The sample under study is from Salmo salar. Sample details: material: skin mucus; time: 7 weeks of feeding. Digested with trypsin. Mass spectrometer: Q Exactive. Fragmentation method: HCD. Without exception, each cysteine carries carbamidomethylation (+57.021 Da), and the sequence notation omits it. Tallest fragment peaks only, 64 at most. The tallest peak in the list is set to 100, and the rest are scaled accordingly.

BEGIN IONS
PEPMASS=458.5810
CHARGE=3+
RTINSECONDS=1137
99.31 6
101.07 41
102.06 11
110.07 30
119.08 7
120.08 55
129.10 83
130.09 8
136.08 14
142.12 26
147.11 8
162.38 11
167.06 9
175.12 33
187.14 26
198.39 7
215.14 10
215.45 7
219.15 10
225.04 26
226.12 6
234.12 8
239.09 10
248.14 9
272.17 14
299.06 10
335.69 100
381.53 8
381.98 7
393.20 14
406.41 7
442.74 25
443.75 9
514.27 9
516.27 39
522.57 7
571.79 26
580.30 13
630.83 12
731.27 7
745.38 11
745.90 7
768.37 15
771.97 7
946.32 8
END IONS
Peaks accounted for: 175.12 -> y1 +R; 272.17 -> y2 +P; 335.69 -> y6++; 393.20 -> y7++ +D; 442.74 -> y8++ +V; 516.27 -> y9++ +F; 580.30 -> y10++ +Q; 630.83 -> y11++ +T; 215.14 -> b2 +LT; 768.37 -> y7-NH3; 571.79 -> y10-NH3++; 187.14 -> a2; 101.07 -> imm(Q); 120.08 -> imm(F)
Peptide: LTQFVDGQGRPR
Probability: 99%
Mods: none | Elemental formula: C59H96N20O18 | Theoretical neutral mass: 1372.7211 Da | Precursor mass error: +0.0 ppm | Intensity explained: 52% | Backbone bonds with an ion: 8 of 11